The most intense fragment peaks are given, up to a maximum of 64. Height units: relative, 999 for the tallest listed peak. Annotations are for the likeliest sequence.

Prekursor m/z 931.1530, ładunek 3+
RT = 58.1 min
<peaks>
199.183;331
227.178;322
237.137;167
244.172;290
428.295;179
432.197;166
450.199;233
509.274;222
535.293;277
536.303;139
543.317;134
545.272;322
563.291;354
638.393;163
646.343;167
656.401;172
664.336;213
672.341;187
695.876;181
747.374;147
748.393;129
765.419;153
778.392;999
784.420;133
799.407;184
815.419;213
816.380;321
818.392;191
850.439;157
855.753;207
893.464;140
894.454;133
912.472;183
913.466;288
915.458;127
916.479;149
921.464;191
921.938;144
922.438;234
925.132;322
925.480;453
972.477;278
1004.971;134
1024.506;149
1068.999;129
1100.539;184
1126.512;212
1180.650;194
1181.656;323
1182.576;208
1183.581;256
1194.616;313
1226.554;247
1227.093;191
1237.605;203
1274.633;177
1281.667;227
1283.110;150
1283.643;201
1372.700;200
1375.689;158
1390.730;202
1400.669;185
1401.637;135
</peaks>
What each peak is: 778.392 [y7] | 915.458 [y8 +H] | 972.477 [y9 +G] | 1100.539 [y10 +Q] | 1004.971 [y18++] | 1068.999 [y19++ +K] | 1126.512 [y20++ +D] | 1226.554 [y22++ +SL] | 1283.110 [y23++ +L] | 855.753 [y23+++] | 227.178 [b2 +LI] | 646.343 [b11++] | 1274.633 [b11-NH3] | 199.183 [a2] | 925.132 [prec-H2O+++] | 925.480 [prec-NH3+++] | 450.199 [int(SQFS)]
Suggested sequence: LILSLDKDTYEETGLQGHPSQFSGR, 0.90
PTMs: none | Precursor error: +19.6 ppm | Intensity explained: 33% | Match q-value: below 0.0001 | Protein: Ribonuclease P protein subunit p40 (RPP40, O75818) | Location: 115-139 | Species: Homo sapiens | Stretches of unproven order: S4-L5, D8-E11, E12-L15, P19-R25

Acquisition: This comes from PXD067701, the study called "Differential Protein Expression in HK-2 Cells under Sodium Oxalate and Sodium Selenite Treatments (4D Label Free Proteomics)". Sample: Homo sapiens. Digestion protease: trypsin. Acquisition: HCD on Q Exactive.